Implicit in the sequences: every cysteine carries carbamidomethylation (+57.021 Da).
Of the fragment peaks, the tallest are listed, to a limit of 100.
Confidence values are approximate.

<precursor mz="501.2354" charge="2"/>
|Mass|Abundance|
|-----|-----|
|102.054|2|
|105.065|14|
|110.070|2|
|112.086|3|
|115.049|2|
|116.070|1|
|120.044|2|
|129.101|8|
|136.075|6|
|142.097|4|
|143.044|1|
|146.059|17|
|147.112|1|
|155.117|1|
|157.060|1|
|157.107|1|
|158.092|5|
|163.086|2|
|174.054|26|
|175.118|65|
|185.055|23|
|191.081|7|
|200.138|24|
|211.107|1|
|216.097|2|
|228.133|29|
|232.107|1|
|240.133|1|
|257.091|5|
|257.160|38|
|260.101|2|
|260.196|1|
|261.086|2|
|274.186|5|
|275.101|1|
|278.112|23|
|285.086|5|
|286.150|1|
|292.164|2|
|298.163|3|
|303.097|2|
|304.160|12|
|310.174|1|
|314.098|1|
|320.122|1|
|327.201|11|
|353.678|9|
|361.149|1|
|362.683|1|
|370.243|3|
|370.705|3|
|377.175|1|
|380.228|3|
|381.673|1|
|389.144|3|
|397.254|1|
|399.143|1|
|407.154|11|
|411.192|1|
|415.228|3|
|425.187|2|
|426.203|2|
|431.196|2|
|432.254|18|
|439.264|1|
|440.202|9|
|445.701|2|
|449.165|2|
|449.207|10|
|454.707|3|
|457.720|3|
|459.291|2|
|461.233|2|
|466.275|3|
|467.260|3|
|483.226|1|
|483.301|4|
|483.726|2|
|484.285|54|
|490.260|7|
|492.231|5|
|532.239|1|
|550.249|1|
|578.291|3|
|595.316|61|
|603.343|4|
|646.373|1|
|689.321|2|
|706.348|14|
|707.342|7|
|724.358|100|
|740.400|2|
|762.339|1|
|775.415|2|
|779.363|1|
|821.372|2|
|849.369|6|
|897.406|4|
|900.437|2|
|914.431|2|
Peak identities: y5 724.358; y1 175.118; y4 595.316; b2 278.112; y3 432.254; y5-H2O 706.348; y2 304.160; b3 407.154; y6-NH3^2 449.207; y5-H2O^2 353.678; Imm-Y 136.075; prec-H2O^2 492.231; y1-NH3 158.092; y6-NH3 897.406; y4-NH3 578.291; y4^2 298.163; Imm-R-NH3 112.086; y6^2 457.720; y3-NH3 415.228; b3-H2O 389.144; y6 914.431; Imm-E 102.054; YK internal 292.164; b2-H2O 260.101; EYKE internal 550.249; y1-H2O 157.107; y5^2 362.683; W(kyn)E internal 320.122; y2-H2O 286.150
Peptide: SW(kyn)EYKER, probability 0.90
PTMs: oxidation to kynurenine on W2; Elemental formula: C44H64N12O15; Intensity explained: 49%; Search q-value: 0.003; Taxon: Flavobacterium johnsoniae

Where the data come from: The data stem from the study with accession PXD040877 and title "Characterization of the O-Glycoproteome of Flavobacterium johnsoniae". The sample originates from Flavobacterium johnsoniae UW101. Recorded for this sample: strain: UW101; material: soluble fraction; extract: SDS-PAGE gel bands, trypsin digest. Peptides were produced with trypsin as the protease. Analysis was carried out on Orbitrap Fusion Lumos.